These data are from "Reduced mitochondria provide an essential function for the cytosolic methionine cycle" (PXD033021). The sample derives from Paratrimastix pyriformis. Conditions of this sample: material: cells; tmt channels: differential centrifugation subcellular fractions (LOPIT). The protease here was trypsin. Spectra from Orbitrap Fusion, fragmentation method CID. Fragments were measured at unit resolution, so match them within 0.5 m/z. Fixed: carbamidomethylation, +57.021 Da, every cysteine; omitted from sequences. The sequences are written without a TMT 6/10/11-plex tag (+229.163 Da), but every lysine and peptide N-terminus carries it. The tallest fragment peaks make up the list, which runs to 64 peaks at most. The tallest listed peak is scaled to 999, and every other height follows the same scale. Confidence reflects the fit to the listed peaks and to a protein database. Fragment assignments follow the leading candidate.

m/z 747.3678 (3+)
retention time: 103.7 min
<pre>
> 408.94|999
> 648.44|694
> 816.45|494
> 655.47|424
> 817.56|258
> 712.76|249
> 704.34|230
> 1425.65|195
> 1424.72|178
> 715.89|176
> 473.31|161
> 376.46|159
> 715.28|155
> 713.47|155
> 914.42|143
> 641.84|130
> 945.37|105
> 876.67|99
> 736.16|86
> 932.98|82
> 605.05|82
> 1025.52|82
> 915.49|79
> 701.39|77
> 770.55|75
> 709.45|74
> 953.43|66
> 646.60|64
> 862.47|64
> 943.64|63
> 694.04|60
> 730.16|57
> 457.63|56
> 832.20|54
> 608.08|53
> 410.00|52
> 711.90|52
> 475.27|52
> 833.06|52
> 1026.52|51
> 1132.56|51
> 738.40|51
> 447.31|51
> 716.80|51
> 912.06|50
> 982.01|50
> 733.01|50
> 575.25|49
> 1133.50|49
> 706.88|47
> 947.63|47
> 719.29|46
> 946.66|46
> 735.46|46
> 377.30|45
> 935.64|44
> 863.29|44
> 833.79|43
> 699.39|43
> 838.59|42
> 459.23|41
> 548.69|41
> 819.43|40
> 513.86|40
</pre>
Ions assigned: 376.46 is y1 +K; 816.45 is y5; 408.94 is y5++; 945.37 is y6 +E; 473.31 is b3 +DGA; 947.63 is b7; 1132.56 is b9 +AN; 648.44 is b10++ +Y; 1424.72 is b11 +E; 712.76 is b11++; 932.98 is b15++; 377.30 is y1 M+1; 817.56 is y5 M+1; 1425.65 is b11 M+1
Peptide matches: {"DGAPDFDANYEPPVM(ox)K": "99%"}
Chemical formula: C94[13C]8H152N20[15N]2O32S
Theoretical neutral mass: 2239.0873 Da
Precursor mass error: -2.5 ppm
Bond coverage: 6 of 15
Measured neutral mass: 2239.082 Da
Residues whose order the peaks leave open: D1-A3, P4-D7, A8-N9, P12-M15